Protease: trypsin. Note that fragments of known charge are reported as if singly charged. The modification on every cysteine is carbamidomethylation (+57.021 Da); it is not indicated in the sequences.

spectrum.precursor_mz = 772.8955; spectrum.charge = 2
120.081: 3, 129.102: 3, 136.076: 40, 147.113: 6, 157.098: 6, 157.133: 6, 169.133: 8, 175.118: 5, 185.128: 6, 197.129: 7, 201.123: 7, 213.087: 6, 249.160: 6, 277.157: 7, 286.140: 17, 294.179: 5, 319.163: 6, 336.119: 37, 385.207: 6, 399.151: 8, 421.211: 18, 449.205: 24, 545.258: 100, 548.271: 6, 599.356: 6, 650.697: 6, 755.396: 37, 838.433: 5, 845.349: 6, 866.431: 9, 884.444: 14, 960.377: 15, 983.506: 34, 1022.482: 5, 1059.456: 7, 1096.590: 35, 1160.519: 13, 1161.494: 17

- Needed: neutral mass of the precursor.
  By the relation M = (m/z − 1.00728) × 2, M is 1543.776 Da.

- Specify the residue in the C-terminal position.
  K, that is, lysine.

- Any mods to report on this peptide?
  The answer is no.

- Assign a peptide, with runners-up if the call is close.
  GDYILVEPIPEGDK
How sure: 0.99

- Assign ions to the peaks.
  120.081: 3 [?], 129.102: 3 [y1-H2O+], 136.076: 40 [Y immonium], 147.113: 6 [y1+], 157.098: 6 [?], 157.133: 6 [?], 169.133: 8 [?], 175.118: 5 [?], 185.128: 6 [?], 197.129: 7 [?], 201.123: 7 [?], 213.087: 6 [?], 249.160: 6 [int. YI-CO], 277.157: 7 [int. YI], 286.140: 17 [?], 294.179: 5 [?], 319.163: 6 [y3+], 336.119: 37 [b3+], 385.207: 6 [?], 399.151: 8 [int. PEGD], 421.211: 18 [a4+], 449.205: 24 [b4+], 545.258: 100 [y5+], 548.271: 6 [?], 599.356: 6 [?], 650.697: 6 [?], 755.396: 37 [y7+], 838.433: 5 [?], 845.349: 6 [?], 866.431: 9 [y8-H2O+], 884.444: 14 [y8+], 960.377: 15 [?], 983.506: 34 [y9+], 1022.482: 5 [?], 1059.456: 7 [?], 1096.590: 35 [y10+], 1160.519: 13 [?], 1161.494: 17 [?]

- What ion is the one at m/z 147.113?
  What appears at m/z 147.113 is y1+, namely the last residue (K), charge 1+.

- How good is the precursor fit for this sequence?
  Against the calculated m/z of 772.8958, the error is -0.4 ppm.

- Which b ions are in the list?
  b3 and b4.